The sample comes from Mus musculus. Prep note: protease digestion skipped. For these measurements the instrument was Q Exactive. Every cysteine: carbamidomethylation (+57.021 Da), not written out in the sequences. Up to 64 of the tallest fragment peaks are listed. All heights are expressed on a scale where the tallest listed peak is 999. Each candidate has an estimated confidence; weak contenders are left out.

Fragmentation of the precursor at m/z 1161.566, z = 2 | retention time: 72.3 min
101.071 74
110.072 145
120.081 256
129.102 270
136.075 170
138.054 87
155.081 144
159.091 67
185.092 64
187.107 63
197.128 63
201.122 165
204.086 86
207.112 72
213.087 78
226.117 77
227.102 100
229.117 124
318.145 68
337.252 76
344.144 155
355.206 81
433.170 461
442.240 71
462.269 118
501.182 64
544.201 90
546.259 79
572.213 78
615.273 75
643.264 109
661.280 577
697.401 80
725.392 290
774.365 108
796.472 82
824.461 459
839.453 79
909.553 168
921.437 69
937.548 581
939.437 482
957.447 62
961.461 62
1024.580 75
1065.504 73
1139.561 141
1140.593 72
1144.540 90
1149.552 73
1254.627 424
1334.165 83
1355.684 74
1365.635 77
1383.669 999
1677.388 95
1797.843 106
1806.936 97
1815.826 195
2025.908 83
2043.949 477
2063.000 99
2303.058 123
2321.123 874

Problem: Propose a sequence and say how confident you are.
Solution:
#1 PTRSPSVVISDDEPGYDLDLF [99%]

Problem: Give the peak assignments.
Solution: 939.437 y8, 355.206 b3, 442.240 b4, 725.392 b7, 824.461 b8, 937.548 b9, 1024.580 b10, 1254.627 b12, 1383.669 b13, 1815.826 b17, 2043.949 b19, 921.437 y8-H2O, 1797.843 b17-H2O, 2025.908 b19-H2O, 697.401 a7, 909.553 a9, 1355.684 a13, 155.081 int PG, 185.092 int SP, 187.107 int SV, 201.122 int IS, 227.102 int EP, 229.117 int DL, 318.145 int PGY, 344.144 int DLD, 433.170 int PGYD, 661.280 int PGYDLD, 120.081 imm F, 136.075 imm Y

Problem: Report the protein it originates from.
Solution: Hypoxanthine-guanine phosphoribosyltransferase (Hprt1, P00493), residues 2 to 22.

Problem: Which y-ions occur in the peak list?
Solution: y8.

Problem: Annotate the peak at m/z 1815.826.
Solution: The ion b17 accounts for m/z 1815.826: the first 17 residues (PTRSPSVVISDDEPGYD), charge 1+.